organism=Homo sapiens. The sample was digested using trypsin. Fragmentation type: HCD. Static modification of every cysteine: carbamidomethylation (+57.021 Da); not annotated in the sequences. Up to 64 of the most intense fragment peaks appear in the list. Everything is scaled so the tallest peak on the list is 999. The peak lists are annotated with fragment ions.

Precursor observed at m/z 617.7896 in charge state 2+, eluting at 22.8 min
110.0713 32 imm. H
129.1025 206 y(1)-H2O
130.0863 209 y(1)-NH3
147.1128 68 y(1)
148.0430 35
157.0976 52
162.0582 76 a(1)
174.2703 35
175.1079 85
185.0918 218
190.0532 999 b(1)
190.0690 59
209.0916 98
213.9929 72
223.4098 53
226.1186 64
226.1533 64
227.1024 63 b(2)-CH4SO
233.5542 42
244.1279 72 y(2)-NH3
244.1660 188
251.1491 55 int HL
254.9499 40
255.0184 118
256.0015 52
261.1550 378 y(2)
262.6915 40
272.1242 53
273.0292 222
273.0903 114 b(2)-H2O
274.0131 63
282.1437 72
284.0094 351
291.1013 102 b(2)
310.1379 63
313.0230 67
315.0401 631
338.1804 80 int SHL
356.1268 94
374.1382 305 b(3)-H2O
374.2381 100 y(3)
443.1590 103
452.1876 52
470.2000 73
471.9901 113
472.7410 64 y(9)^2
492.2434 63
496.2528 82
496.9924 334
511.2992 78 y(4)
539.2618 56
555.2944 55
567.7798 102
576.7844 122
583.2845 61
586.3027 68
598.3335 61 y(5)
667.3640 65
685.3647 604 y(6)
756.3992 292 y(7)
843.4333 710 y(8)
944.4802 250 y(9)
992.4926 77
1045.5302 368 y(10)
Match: [Acetyl]-M[Oxidation]TTSASSHLNK (0.99)
Mass error: -1.1 ppm
Matched intensity: 55%
Bonds covered: 10 of 10
From protein: Glutamine synthetase (GLUL, P15104)
Organism: Homo sapiens
Observed mass: 1233.565 Da